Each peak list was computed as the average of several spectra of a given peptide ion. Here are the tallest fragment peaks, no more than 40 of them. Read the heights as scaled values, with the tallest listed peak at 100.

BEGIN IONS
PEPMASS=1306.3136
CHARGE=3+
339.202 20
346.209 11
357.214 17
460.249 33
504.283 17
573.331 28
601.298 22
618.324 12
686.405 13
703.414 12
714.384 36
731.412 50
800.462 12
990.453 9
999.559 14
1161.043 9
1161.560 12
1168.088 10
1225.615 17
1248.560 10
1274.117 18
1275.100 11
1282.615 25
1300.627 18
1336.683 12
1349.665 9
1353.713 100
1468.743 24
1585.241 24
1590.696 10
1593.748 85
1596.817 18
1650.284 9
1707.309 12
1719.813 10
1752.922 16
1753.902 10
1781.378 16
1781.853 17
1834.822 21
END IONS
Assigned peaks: b3-H2O 339.202, y3 346.209, b3 357.214, y4 460.249, b4 504.283, y5 573.331, b5-NH3 601.298, b5 618.324, y6 686.405, a6 703.414, b6-NH3 714.384, b6 731.412, y7 800.462, y9 999.559, b19 2+ 1161.043, b19 2+ isotope 1161.560, y20 2+ 1168.088, b21-NH3 2+ 1274.117, b21 2+ 1282.615, prec-NH3 3+ 1300.627, y12-NH3 1336.683, y12 1353.713, y13 1468.743, y27-NH3 2+ 1585.241, y27 2+ 1593.748, y14 1596.817, y28 2+ 1650.284, y29 2+ 1707.309, b14 1719.813, y16 1752.922, y16 isotope 1753.902
Ranking:
1. DKLFNLPFNMNTFHQMWGVKDPQEAQNIINAQK (prob. 0.99)
Chemical formula: C176H266N48O50S2 | Intensity explained: 86% | Backbone bonds with an ion: 16 of 32 | Residues the ladder does not order: D1-L3, P7-F13, Q15-W17, G18-V19, P22-E24, A25-Q26, A31-K33

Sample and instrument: Organism: Escherichia coli. Fragmentation technique: HCD.